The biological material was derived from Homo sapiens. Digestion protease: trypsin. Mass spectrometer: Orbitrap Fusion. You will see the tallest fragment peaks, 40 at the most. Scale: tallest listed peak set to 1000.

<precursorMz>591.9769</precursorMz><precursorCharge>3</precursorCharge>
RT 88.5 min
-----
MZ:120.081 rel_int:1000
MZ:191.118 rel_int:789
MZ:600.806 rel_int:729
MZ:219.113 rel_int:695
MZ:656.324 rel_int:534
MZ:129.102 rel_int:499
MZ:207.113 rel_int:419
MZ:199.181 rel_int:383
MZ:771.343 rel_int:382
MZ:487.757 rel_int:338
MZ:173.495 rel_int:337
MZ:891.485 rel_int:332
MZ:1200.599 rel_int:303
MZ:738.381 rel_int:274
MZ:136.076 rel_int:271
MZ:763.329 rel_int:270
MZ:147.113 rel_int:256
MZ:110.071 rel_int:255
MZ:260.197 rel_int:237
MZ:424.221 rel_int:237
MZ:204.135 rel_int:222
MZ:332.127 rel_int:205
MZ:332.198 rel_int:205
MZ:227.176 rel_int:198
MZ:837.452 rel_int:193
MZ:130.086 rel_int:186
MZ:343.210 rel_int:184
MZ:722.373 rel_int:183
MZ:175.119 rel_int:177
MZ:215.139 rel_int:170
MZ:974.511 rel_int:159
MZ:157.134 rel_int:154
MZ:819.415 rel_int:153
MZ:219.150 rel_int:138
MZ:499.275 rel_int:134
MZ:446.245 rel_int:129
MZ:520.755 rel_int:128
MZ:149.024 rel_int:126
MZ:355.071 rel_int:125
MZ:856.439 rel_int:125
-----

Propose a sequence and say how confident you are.
AFLIEPEHVNTVGYGK (high)

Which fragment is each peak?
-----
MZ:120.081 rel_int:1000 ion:imm(F)
MZ:191.118 rel_int:789 ion:a2
MZ:600.806 rel_int:729 ion:y11^2
MZ:219.113 rel_int:695 ion:b2
MZ:656.324 rel_int:534 ion:y12-18^2
MZ:129.102 rel_int:499 ion:y1-18
MZ:207.113 rel_int:419 ion:?
MZ:199.181 rel_int:383 ion:int LI-28
MZ:771.343 rel_int:382 ion:?
MZ:487.757 rel_int:338 ion:y9^2
MZ:173.495 rel_int:337 ion:?
MZ:891.485 rel_int:332 ion:?
MZ:1200.599 rel_int:303 ion:y11
MZ:738.381 rel_int:274 ion:y7
MZ:136.076 rel_int:271 ion:imm(Y)
MZ:763.329 rel_int:270 ion:?
MZ:147.113 rel_int:256 ion:y1
MZ:110.071 rel_int:255 ion:imm(H)
MZ:260.197 rel_int:237 ion:?
MZ:424.221 rel_int:237 ion:y4
MZ:204.135 rel_int:222 ion:y2
MZ:332.127 rel_int:205 ion:?
MZ:332.198 rel_int:205 ion:b3
MZ:227.176 rel_int:198 ion:int LI
MZ:837.452 rel_int:193 ion:y8
MZ:130.086 rel_int:186 ion:y1-17
MZ:343.210 rel_int:184 ion:?
MZ:722.373 rel_int:183 ion:?
MZ:175.119 rel_int:177 ion:?
MZ:215.139 rel_int:170 ion:?
MZ:974.511 rel_int:159 ion:y9
MZ:157.134 rel_int:154 ion:?
MZ:819.415 rel_int:153 ion:?
MZ:219.150 rel_int:138 ion:?
MZ:499.275 rel_int:134 ion:?
MZ:446.245 rel_int:129 ion:?
MZ:520.755 rel_int:128 ion:?
MZ:149.024 rel_int:126 ion:?
MZ:355.071 rel_int:125 ion:?
MZ:856.439 rel_int:125 ion:?
-----

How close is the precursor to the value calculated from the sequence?
Taking 591.9772 as the calculated m/z, the error equals -0.5 ppm.

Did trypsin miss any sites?
Missed sites: 0.

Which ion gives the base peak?
m/z 120.081, ion imm(F), the immonium ion of phenylalanine.